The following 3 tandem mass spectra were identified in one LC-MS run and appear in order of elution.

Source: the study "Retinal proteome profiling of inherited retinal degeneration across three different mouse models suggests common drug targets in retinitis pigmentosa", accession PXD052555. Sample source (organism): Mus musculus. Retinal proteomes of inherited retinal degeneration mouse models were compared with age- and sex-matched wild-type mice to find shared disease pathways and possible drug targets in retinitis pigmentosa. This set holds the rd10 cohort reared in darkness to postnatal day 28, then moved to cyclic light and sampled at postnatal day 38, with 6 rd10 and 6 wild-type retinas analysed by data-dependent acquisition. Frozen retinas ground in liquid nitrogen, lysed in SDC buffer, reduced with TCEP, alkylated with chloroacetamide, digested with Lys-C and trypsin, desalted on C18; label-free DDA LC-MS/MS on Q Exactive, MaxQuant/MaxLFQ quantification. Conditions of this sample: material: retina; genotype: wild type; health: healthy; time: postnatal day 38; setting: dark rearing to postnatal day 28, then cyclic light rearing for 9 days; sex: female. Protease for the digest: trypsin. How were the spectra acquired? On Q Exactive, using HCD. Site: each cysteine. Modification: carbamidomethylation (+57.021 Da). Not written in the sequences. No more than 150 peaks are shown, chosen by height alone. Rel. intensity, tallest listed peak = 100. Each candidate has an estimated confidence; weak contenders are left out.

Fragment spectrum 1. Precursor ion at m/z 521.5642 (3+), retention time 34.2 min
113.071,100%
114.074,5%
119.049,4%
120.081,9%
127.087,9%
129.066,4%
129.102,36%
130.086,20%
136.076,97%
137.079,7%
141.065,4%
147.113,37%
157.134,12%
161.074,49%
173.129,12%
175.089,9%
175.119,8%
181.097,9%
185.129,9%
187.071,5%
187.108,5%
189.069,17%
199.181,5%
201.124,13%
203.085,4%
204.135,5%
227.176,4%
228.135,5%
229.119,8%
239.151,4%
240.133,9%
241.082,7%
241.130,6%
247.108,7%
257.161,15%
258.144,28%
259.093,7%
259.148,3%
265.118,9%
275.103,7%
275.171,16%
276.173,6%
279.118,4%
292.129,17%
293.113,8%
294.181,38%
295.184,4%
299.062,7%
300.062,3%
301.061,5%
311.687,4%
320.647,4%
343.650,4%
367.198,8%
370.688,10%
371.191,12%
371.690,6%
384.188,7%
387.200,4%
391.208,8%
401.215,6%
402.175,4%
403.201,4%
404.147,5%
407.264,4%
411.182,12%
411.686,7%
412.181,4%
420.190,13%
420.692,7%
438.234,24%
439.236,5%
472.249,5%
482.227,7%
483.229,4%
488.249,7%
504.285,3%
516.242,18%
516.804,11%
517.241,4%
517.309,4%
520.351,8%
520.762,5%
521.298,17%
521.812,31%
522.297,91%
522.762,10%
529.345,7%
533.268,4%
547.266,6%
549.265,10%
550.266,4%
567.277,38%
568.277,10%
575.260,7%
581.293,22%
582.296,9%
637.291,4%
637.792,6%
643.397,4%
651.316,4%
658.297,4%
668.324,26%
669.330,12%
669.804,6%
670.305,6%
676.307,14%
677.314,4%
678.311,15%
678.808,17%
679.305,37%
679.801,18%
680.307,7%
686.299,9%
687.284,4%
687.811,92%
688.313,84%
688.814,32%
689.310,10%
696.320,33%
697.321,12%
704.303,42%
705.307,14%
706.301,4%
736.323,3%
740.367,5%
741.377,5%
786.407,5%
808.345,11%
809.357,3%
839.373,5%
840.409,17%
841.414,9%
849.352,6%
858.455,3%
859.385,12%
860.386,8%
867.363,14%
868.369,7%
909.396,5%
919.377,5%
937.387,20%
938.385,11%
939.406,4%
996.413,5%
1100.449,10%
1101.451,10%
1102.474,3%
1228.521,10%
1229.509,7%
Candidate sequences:
1) GMTREEYEEYQK, probability 99%
Molecular formula: C66H99N17O25S
Source protein: Complexin-4 (Cplx4, Q80WM3)
Residues the ladder does not order: G1-M2, R4-E5
Peak annotations: 129.10 [y1-18], 130.09 [y1-17], 136.08 [Imm-Y], 137.08 [Imm-Y 13C], 147.11 [y1], 161.07 [a2], 189.07 [b2], 241.08 [internal EE-18], 257.16 [y2-18], 258.14 [y2-17], 259.09 [internal EE], 259.15 [y2-17 13C], 265.12 [internal EY-28], 275.10 [internal EY-18], 275.17 [y2], 276.17 [y2 13C], 292.13 [internal YQ], 293.11 [internal EY], 343.65 [b6-18^2+], 387.20 [internal TRE], 438.23 [y3], 439.24 [y3 13C], 516.24 [internal TREE], 517.24 [internal TREE 13C], 547.27 [a5], 549.27 [y4-18], 550.27 [y4-18 13C], 567.28 [y4], 568.28 [y4 13C], 575.26 [b5], 637.29 [y9^2+], 676.31 [a6], 677.31 [a6 13C], 678.31 [y5-18], 678.81 [y10-18^2+], 686.30 [b6-18], 687.81 [y10^2+], 688.31 [y10^2+ 13C], 688.81 [y10^2+ 13C2], 689.31 [y10^2+ 13C3], 696.32 [y5], 697.32 [y5 13C], 704.30 [b6], 705.31 [b6 13C], 839.37 [a7], 849.35 [b7-18], 859.39 [y6], 860.39 [y6 13C], 867.36 [b7], 868.37 [b7 13C], 996.41 [b8], 1100.45 [y8-17], 1101.45 [y8-17 13C]

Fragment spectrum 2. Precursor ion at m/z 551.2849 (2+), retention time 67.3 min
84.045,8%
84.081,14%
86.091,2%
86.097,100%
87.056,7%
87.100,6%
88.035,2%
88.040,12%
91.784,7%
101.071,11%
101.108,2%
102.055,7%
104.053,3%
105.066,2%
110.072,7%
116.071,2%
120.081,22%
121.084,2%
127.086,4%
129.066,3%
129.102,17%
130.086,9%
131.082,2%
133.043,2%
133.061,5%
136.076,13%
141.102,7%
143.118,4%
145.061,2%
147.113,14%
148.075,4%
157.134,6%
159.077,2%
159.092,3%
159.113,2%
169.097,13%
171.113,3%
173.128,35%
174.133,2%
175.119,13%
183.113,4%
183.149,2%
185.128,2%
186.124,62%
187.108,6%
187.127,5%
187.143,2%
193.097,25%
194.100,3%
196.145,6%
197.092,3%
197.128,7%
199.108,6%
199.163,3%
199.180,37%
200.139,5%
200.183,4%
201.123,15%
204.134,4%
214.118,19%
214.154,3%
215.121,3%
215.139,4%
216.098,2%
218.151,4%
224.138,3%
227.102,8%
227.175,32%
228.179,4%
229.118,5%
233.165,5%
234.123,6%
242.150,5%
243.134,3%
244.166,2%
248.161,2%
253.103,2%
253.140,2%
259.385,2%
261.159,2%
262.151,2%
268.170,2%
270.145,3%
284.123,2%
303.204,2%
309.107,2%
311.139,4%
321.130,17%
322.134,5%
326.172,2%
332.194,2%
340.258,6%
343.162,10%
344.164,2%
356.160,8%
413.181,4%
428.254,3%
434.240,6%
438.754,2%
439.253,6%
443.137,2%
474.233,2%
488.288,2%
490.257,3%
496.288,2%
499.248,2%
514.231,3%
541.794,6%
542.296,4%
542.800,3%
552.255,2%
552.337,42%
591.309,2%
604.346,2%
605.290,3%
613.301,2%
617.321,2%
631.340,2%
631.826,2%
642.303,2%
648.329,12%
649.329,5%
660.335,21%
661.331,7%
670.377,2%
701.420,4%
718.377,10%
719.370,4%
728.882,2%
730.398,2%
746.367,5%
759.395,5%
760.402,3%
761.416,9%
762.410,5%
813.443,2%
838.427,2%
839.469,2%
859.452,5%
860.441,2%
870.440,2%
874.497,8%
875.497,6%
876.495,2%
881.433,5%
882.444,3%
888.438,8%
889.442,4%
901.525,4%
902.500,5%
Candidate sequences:
1) NVEVPEWTK, probability 98%
Molecular formula: C50H76N12O16
Source protein: AP-3 complex subunit beta-2 (Ap3b2, Q9JME5)
Residues the ladder does not order: N1-V2, P5-E6
Peak annotations: 84.05 [Imm-E-18], 84.08 [Imm-K-17], 87.06 [a1], 101.11 [Imm-K], 102.06 [Imm-E], 129.10 [y1-18], 130.09 [y1-17], 147.11 [y1], 159.09 [Imm-W], 186.12 [a2], 187.13 [a2 13C], 197.09 [b2-17], 214.12 [b2], 215.12 [b2 13C], 248.16 [y2], 343.16 [b3], 344.16 [b3 13C], 434.24 [y3], 660.34 [y5], 870.44 [y7-18], 888.44 [y7], 889.44 [y7 13C]
Likely interfering peptide: LLIIGNSSVGK/2 at m/z 550.84, with 204.13 [y2], 227.18 [b2], 303.20 [y3], 340.26 [b3], 591.31 [y6], 648.33 [y7], 761.42 [y8], 874.50 [y9]

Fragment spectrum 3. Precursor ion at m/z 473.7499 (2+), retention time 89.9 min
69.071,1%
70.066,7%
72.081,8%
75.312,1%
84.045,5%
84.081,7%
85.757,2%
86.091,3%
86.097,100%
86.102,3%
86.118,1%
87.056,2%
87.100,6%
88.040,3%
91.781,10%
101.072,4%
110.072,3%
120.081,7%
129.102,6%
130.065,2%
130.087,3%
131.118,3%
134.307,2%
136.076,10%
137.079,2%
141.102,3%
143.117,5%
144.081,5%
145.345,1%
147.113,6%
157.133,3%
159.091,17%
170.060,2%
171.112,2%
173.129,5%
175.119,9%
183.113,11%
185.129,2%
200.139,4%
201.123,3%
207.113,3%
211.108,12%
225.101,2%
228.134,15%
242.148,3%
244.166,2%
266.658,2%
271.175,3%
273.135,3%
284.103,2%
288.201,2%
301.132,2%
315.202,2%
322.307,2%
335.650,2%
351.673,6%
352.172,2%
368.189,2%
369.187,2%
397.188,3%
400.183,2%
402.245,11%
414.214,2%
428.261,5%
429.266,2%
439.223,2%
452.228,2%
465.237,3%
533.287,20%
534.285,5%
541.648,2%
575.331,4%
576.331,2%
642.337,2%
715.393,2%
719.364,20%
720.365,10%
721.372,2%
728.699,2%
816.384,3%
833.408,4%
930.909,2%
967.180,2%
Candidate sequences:
1) LNWMNLR, probability 99%
Molecular formula: C42H67N13O10S
Source protein: Retinal rod rhodopsin-sensitive cGMP 3',5'-cyclic phosphodiesterase subunit delta (Pde6d, O55057)
Residues the ladder does not order: none
Peak annotations: 86.10 [Imm-L/I], 87.06 [Imm-N], 159.09 [Imm-W], 175.12 [y1], 200.14 [a2], 211.11 [b2-17], 228.13 [b2], 271.18 [y2-17], 273.14 [internal NW-28], 288.20 [y2], 301.13 [internal NW], 351.67 [y5-17^2+], 352.17 [y5-17^2+ 13C], 397.19 [b3-17], 402.25 [y3], 414.21 [b3], 465.24 [precursor-17^2+], 533.29 [y4], 719.36 [y5], 720.37 [y5 13C], 721.37 [y5 13C2], 816.38 [y6-17], 833.41 [y6]